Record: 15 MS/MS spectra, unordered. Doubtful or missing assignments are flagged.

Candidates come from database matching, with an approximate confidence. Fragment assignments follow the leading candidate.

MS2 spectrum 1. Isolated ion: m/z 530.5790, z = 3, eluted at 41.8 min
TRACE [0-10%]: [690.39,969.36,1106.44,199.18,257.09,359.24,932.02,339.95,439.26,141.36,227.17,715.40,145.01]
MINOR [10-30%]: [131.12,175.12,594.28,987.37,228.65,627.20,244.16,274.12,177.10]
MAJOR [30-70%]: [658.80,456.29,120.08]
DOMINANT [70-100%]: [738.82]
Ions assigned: 175.12: y1+, 359.24: y3+, 456.29: y4+, 228.65: y4++, 690.39: y6+, 594.28: y11++, 658.80: y12++, 738.82: y13++, 274.12: b2+, 627.20: b5+, 987.37: b9+, 969.36: b9-H2O+, 120.08: imm F
Proposed peptides:
#1 LC[Carbamidomethyl]ESDVSSSFPALR, carrying a sodium ion in place of a proton (+21.982 Da) at an undetermined site: 0.90

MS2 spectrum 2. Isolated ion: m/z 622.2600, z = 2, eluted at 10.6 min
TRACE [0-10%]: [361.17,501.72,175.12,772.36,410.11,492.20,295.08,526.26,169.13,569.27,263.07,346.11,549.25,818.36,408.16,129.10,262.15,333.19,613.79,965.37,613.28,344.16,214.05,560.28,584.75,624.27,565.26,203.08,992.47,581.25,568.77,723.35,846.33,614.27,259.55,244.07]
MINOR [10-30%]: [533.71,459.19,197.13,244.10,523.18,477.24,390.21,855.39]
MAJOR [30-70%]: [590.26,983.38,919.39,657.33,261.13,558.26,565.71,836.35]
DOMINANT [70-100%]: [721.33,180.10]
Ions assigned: 175.12: y1+, 262.15: y2+, 333.19: y3+, 390.21: y4+, 477.24: y5+, 624.27: y6+, 721.33: y7+, 361.17: y7++, 836.35: y8+, 565.71: y10++, 408.16: b3+, 523.18: b4+, 560.28: y6-CH4SO+, 657.33: y7-CH4SO+, 772.36: y8-CH4SO+, 533.71: y10-CH4SO++, 590.26: p-CH4SO++, 410.11: internal MM[Dioxidation]D
Proposed peptides:
#1 LMM[Dioxidation]DPM[Oxidation]SGASR: 0.75
#2 LM[Dioxidation]MDPM[Oxidation]SGASR: 0.15
These differ only in where the modification sits.

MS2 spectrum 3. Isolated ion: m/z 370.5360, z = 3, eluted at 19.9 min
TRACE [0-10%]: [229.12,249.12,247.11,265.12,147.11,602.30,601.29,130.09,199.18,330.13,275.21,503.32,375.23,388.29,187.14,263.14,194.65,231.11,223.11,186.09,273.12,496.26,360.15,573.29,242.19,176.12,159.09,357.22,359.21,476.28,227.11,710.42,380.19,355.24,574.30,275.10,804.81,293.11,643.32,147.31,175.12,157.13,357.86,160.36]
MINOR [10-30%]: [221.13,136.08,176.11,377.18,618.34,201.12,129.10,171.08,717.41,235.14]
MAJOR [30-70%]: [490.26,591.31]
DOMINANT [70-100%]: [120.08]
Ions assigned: 147.11: y1+, 275.21: y2+, 388.29: y3+, 194.65: y3++, 503.32: y4+, 618.34: y5+, 717.41: y6+, 359.21: y6++, 229.12: b2+, 129.10: y1-H2O+, 130.09: y1-NH3+, 496.26: y8-H2O++, 201.12: a2+, 330.13: internal VDD, 136.08: imm Y
Proposed peptides:
#1 VEYVDDIKK as its M+1 isotope: 0.99
Mods: none; Backbone bonds with an ion: 7 of 8

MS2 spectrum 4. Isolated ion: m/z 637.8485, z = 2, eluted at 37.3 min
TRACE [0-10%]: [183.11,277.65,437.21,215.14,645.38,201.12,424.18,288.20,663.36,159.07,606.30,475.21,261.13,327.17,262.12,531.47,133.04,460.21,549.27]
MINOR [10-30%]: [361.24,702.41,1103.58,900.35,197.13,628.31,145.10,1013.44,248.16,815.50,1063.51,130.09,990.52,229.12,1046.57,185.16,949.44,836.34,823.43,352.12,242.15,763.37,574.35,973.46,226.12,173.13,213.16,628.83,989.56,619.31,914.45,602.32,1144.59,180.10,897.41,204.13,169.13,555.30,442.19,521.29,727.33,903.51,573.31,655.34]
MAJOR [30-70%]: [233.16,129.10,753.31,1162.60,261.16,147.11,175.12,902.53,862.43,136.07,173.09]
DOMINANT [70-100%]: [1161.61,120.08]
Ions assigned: 147.11: y1+, 248.16: y2+, 361.24: y3+, 574.35: y5+, 702.41: y6+, 815.50: y7+, 902.53: y8+, 989.56: y9+, 1046.57: y10+, 1161.61: y11+, 229.12: b2+, 460.21: b5+, 914.45: b9+, 129.10: y1-H2O+, 130.09: y1-NH3+, 1144.59: y11-NH3+, 442.19: b5-H2O+, 897.41: b9-NH3+, 201.12: a2+
Proposed peptides:
#1 IN[Deamidated]GSSIQNVLTK: 0.99
Mods: deamidation on N2; Backbone bonds with an ion: 10 of 11

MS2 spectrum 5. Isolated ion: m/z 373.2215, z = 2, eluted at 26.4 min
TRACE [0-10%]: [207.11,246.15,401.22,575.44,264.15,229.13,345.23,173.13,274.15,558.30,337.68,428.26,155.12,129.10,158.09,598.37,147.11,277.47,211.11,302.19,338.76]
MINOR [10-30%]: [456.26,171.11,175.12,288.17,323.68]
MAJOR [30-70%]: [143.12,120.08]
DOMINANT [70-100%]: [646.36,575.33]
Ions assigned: 175.12: y1+, 246.15: y2+, 345.23: y3+, 428.26: y4+, 575.33: y5+, 288.17: y5++, 646.36: y6+, 323.68: y6++, 171.11: b2+, 401.22: b4+, 158.09: y1-NH3+, 229.13: y2-NH3+, 558.30: y5-NH3+, 143.12: a2+, 120.08: imm F
Proposed peptides:
#1 VAFT[Dehydrated]VAR: 0.90
Mods: dehydration on T4; Backbone bonds with an ion: 6 of 6

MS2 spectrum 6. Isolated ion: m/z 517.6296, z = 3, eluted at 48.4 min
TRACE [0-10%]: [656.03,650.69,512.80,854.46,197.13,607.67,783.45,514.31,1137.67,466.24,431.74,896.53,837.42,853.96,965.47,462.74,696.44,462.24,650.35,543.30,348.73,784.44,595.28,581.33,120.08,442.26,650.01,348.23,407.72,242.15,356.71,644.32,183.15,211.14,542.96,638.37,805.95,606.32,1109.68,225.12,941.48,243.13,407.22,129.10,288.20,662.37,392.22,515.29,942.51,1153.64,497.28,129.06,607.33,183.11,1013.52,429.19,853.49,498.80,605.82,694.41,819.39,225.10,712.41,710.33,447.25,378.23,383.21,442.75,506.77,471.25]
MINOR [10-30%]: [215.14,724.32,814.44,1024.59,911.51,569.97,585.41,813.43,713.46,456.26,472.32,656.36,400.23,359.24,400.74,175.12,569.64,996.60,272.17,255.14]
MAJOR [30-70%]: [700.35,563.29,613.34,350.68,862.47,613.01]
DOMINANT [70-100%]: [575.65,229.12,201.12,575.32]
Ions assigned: 175.12: y1+, 288.20: y2+, 359.24: y3+, 472.32: y4+, 585.41: y5+, 713.46: y6+, 225.10: b2+, 466.24: b4+, 595.28: b5+, 724.32: b6+, 837.42: b7+, 965.47: b8+, 696.44: y6-NH3+, 819.39: b7-H2O+
Proposed peptides:
#1 HSQLEEIQLLAIR as its M+1 isotope: 0.90
Mods: none; Backbone bonds with an ion: 10 of 12

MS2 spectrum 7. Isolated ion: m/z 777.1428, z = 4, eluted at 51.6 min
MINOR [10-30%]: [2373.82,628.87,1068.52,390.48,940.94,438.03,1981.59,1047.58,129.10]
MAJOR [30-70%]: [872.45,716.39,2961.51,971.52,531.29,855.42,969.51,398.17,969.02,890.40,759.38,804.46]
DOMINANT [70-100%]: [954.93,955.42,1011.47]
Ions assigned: 531.29: y5+, 872.45: y8+, 971.52: y9+, 398.17: b3+, 890.40: b15++, 954.93: b16++, 1011.47: b17++, 129.10: y1-H2O+, 855.42: y8-NH3+
Proposed peptides:
#1 SYFFP[Oxidation]HLAHYLASNDELLVNNIAQANK: 0.15
#2 SYFFPH[Oxidation]LAHYLASNDELLVNNIAQANK: 0.10
#3 SYFFPHLAH[Oxidation]YLASNDELLVNNIAQANK: 0.10
#4 anything else: 0.65
These differ only in where the modification sits.

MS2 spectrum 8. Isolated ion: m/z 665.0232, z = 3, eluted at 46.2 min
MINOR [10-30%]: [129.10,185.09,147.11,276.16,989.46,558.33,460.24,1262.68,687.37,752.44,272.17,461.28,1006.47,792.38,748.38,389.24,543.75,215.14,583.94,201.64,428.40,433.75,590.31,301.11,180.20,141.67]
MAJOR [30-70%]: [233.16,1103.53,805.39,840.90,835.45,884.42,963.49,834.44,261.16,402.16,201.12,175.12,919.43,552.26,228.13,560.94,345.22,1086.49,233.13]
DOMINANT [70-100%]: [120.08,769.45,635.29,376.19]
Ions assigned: 175.12: y1+, 345.22: y3+, 558.33: y5+, 687.37: y6+, 834.44: y7+, 963.49: y8+, 769.45: b7+, 433.75: b8++, 376.19: internal FEV, 120.08: imm F, 835.45: y7+ isotope
Proposed peptides:
#1 KVNLVTNPYEFEVNGLR as its M+1 isotope: 0.99
Mods: none; Backbone bonds with an ion: 8 of 16

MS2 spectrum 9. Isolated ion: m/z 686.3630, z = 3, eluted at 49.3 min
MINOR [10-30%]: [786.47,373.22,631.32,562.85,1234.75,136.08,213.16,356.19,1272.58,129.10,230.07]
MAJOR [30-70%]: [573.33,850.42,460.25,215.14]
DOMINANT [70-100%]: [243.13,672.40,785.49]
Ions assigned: 373.22: y3+, 460.25: y4+, 573.33: y5+, 672.40: y6+, 785.49: y7+, 230.07: b2+, 356.19: y3-NH3+, 213.16: internal VL
Proposed peptides:
#1 NDEEQKPSPFVLVLSPTR as its M+1 isotope: 0.90
Mods: none; Backbone bonds with an ion: 6 of 17

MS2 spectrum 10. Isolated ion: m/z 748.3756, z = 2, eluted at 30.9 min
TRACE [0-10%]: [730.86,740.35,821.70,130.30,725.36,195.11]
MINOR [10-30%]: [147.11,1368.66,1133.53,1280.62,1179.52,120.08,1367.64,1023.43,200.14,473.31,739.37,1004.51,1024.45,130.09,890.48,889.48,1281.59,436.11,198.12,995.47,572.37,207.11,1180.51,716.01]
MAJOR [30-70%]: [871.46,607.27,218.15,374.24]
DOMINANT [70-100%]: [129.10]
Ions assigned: 147.11: y1+, 218.15: y2+, 374.24: y4+, 473.31: y5+, 572.37: y6+, 889.48: y8+, 1004.51: y9+, 1133.53: y10+, 1280.62: y11+, 1367.64: y12+, 607.27: b5+, 1023.43: b8+, 1179.52: b10+, 129.10: y1-H2O+, 130.09: y1-NH3+, 200.14: y2-H2O+, 871.46: y8-H2O+, 198.12: b2-H2O+, 739.37: p-H2O++, 120.08: imm F, 890.48: y8+ isotope, 1368.66: y12+ isotope
Proposed peptides:
#1 KSFEDW[Oxidation]DVVGVAK: 0.75
#2 anything else: 0.25

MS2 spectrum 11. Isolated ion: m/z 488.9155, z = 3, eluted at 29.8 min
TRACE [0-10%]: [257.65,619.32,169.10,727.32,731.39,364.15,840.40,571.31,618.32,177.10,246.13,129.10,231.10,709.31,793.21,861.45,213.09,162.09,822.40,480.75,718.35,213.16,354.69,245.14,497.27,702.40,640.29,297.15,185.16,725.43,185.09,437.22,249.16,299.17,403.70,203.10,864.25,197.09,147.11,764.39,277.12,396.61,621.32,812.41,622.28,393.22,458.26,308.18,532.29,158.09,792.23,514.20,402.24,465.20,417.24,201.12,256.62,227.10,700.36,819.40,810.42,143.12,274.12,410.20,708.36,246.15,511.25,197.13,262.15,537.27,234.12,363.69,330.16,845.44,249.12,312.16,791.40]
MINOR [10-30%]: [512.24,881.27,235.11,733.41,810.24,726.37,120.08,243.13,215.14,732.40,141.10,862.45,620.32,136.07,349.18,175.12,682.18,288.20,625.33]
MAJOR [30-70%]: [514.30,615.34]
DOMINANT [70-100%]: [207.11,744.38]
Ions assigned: 175.12: y1+, 262.15: y2+, 349.18: y3+, 512.24: y4+, 256.62: y4++, 625.33: y5+, 197.09: b2+, 511.25: b5+, 640.29: b6+, 727.32: b7+, 840.40: b8+, 158.09: y1-NH3+, 622.28: b6-H2O+, 709.31: b7-H2O+, 822.40: b8-H2O+, 169.10: a2+, 812.41: a8+, 136.07: imm Y
Proposed peptides:
#1 VN[Ammonia-loss]GEKESIIYSSR: 0.35
#2 anything else: 0.65

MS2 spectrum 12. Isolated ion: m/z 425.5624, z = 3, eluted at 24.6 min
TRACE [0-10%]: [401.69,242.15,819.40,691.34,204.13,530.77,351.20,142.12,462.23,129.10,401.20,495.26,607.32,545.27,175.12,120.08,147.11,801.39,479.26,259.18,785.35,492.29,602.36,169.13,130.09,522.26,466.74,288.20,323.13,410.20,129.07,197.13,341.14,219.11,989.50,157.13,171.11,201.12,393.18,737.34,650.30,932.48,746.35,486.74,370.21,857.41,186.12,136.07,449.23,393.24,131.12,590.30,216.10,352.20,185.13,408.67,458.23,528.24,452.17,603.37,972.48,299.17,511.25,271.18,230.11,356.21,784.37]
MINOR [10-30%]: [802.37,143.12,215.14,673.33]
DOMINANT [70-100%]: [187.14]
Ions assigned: 147.11: y1+, 204.13: y2+, 691.34: y6+, 819.40: y7+, 410.20: y7++, 932.48: y8+, 466.74: y8++, 989.50: y9+, 495.26: y9++, 530.77: y10++, 215.14: b2+, 972.48: b9+, 129.10: y1-H2O+, 130.09: y1-NH3+, 186.12: y2-H2O+, 545.27: y5-NH3+, 673.33: y6-H2O+, 801.39: y7-H2O+, 802.37: y7-NH3+, 401.20: y7-H2O++, 401.69: y7-NH3++, 458.23: y8-NH3++, 486.74: y9-NH3++, 522.26: y10-NH3++, 197.13: b2-H2O+, 187.14: a2+, 129.07: internal AG, 143.12: internal GL-CO, 157.13: internal IA-CO, 171.11: internal GL, 185.13: internal IA, 242.15: internal LQ, 299.17: internal GLQ, 370.21: internal AGLQ
Proposed peptides:
#1 TIAGLQEMQVGK: 0.75
#2 anything else: 0.25

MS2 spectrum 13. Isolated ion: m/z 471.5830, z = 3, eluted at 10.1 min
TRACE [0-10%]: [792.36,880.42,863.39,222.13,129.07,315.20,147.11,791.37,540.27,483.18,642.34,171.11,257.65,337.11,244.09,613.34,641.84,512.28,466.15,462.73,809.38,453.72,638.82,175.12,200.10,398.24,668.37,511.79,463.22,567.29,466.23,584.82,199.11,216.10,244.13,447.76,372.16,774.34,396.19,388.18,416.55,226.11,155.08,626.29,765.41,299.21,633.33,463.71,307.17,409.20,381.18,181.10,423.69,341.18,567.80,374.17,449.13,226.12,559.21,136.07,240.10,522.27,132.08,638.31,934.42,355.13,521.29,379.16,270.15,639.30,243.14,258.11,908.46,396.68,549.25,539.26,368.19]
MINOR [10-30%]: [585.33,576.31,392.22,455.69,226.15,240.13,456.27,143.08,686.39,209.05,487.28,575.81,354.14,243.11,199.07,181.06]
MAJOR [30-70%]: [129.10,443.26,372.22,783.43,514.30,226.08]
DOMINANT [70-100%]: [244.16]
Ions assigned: 147.11: y1+, 244.16: y2+, 315.20: y3+, 372.22: y4+, 443.26: y5+, 222.13: y5++, 514.30: y6+, 257.65: y6++, 585.33: y7+, 686.39: y8+, 783.43: y9+, 392.22: y9++, 456.27: y10++, 584.82: y12++, 641.84: y13++, 244.09: b2+, 129.10: y1-H2O+, 226.15: y2-H2O+, 668.37: y8-H2O+, 511.79: y11-H2O++, 512.28: y11-NH3++, 575.81: y12-H2O++, 576.31: y12-NH3++, 633.33: y13-NH3++, 226.08: b2-H2O+, 354.14: b3-H2O+, 483.18: b4-H2O+, 809.38: b7-H2O+, 880.42: b8-H2O+, 216.10: a2+, 129.07: internal AG, 143.08: internal AA, 171.11: internal PT-CO, 181.10: internal PT-H2O, 199.11: internal PT, 200.10: internal AAG, 226.12: internal GAP, 243.11: internal NQ, 258.11: internal QE, 270.15: internal PTA, 398.24: internal KPTA, 642.34: y13++ isotope
Proposed peptides:
#1 ENQEKPTAAAGAPK as its M+1 isotope: 0.90
Mods: none; Backbone bonds with an ion: 12 of 13

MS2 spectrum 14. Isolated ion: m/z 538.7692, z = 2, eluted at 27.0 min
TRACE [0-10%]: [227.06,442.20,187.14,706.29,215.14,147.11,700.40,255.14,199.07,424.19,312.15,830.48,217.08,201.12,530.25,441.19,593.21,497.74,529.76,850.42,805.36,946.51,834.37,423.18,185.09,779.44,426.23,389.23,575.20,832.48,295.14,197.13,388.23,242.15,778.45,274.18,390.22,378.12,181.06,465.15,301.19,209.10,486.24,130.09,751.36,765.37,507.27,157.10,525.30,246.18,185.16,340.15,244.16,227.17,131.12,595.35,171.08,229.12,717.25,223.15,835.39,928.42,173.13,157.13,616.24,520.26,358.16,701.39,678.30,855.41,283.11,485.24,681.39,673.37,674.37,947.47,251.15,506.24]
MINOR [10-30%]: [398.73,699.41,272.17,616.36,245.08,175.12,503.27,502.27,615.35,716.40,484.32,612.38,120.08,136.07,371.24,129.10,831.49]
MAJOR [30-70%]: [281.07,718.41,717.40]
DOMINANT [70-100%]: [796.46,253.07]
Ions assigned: 175.12: y1+, 272.17: y2+, 371.24: y3+, 484.32: y4+, 612.38: y5+, 699.41: y6+, 796.46: y7+, 398.73: y7++, 281.07: b2+, 378.12: b3+, 465.15: b4+, 593.21: b5+, 706.29: b6+, 805.36: b7+, 255.14: y2-NH3+, 595.35: y5-NH3+, 778.45: y7-H2O+, 779.44: y7-NH3+, 390.22: y7-NH3++, 575.20: b5-H2O+, 253.07: a2+, 678.30: a6+, 529.76: p-H2O++, 530.25: p-NH3++, 157.10: internal PS-CO, 185.09: internal PS, 197.13: internal VP, 426.23: internal PSQL, 525.30: internal PSQLV
Proposed peptides:
#1 C[Pyro-carbamidomethyl]HPSQLVPR: 0.75
#2 anything else: 0.25

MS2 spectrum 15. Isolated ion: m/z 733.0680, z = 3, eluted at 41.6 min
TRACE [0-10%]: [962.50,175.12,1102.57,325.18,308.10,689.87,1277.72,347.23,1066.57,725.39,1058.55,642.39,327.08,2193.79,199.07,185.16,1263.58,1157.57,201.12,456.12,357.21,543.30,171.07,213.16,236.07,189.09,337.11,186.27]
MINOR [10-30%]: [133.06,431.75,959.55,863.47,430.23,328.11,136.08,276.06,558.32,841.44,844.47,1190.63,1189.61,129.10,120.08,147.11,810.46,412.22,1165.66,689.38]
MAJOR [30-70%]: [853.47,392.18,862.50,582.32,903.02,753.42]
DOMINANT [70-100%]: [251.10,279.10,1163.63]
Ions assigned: 147.11: y1+, 430.23: y4+, 558.32: y5+, 841.44: y8+, 1066.57: y10+, 1163.63: y11+, 582.32: y11++, 689.38: y13++, 753.42: y15++, 853.47: y17++, 903.02: y18++, 959.55: y19++, 279.10: b2+, 392.18: b3+, 129.10: y1-H2O+, 412.22: y4-H2O+, 844.47: y17-H2O++, 251.10: a2+, 185.16: internal LV-CO, 201.12: internal SL, 213.16: internal LV, 136.08: imm Y
Proposed peptides:
#1 DYLVSLGATLPPKPADKPEGK as its M+1 isotope: 0.99
Mods: none; Backbone bonds with an ion: 11 of 20

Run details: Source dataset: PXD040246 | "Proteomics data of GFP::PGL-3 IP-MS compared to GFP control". The specimen is from Caenorhabditis elegans. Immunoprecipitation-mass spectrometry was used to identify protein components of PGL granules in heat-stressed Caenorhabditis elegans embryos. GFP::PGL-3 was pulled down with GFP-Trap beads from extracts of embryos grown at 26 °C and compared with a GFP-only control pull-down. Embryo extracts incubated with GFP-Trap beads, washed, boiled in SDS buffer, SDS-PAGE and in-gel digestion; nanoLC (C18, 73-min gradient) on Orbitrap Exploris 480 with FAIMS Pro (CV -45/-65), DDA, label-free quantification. Recorded for this sample: material: embryos; treatment: heat stress (26 °C); extract: GFP-Trap immunoprecipitation. The sample was digested using trypsin. MS/MS on Orbitrap Exploris 480, fragmentation by HCD.